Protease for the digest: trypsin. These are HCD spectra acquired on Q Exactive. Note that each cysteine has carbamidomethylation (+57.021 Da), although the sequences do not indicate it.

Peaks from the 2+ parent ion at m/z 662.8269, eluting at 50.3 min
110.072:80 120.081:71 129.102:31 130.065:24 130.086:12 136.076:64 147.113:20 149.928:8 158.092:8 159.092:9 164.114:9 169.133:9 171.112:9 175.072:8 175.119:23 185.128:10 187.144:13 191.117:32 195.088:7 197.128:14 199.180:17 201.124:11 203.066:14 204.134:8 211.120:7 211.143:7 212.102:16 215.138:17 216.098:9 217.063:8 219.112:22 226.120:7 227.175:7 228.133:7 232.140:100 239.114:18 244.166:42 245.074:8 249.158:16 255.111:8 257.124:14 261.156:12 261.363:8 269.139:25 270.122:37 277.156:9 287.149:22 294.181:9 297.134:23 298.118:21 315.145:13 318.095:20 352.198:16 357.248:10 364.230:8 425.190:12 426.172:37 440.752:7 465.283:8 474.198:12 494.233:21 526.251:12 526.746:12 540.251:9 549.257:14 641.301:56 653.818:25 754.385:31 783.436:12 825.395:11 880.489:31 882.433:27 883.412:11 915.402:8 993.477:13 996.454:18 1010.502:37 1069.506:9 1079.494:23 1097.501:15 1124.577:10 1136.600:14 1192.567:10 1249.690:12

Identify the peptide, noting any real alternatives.
QWQQLFFDGR (0.99)

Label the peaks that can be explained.
120.081 imm. F | 158.092 y1-NH3 | 159.092 imm. W | 175.119 y1 | 232.140 y2 | 287.149 a2 | 297.134 b2-H2O | 298.118 b2-NH3 | 315.145 b2 | 425.190 b3-H2O | 426.172 b3-NH3 | 494.233 y4 | 641.301 y5 | 653.818 prec-H2O^2 | 754.385 y6 | 993.477 y8-NH3 | 1010.502 y8

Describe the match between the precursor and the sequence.
Calculation gives m/z 662.8253, hence an error of +2.4 ppm.

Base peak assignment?
The identity of the m/z 232.140 peak is y2: the last 2 residues (GR), charge 1+.

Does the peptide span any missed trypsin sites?
No missed cleavages.